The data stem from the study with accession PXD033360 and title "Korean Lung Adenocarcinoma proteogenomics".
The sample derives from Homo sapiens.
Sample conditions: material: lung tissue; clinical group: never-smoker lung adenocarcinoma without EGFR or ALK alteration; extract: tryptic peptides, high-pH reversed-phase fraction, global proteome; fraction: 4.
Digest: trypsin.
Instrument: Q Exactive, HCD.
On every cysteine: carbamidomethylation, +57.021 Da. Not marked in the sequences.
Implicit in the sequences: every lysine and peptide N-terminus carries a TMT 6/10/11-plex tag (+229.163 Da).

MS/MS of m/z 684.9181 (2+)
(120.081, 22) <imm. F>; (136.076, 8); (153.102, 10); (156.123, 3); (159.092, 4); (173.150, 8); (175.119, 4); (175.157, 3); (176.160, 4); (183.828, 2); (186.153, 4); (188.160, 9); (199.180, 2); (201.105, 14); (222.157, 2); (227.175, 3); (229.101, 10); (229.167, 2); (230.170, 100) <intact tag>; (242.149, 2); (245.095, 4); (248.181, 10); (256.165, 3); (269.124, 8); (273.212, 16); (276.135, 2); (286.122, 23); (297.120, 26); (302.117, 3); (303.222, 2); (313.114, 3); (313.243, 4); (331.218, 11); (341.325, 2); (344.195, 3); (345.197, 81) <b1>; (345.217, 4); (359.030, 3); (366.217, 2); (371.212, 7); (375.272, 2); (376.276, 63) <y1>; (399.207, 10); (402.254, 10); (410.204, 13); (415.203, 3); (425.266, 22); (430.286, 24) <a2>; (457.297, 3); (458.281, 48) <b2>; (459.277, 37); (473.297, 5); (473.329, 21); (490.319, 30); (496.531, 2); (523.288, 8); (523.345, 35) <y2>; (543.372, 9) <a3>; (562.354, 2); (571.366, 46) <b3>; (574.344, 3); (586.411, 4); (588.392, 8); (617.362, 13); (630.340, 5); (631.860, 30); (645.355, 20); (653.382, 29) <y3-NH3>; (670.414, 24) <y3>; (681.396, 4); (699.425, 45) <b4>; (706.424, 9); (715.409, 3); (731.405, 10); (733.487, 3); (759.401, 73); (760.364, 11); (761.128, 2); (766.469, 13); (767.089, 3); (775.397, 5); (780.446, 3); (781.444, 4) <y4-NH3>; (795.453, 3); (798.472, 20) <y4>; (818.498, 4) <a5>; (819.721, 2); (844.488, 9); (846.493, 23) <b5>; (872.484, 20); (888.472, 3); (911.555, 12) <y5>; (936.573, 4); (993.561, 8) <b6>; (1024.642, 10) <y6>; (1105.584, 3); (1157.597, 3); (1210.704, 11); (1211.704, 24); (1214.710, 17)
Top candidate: DLLQFFK
Chance of being right: 99%
Calculated monoisotopic mass: 1367.8219 Da | Precursor mass error: -0.2 ppm | Intensity explained: 46% | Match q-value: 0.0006 | Protein's organism: Homo sapiens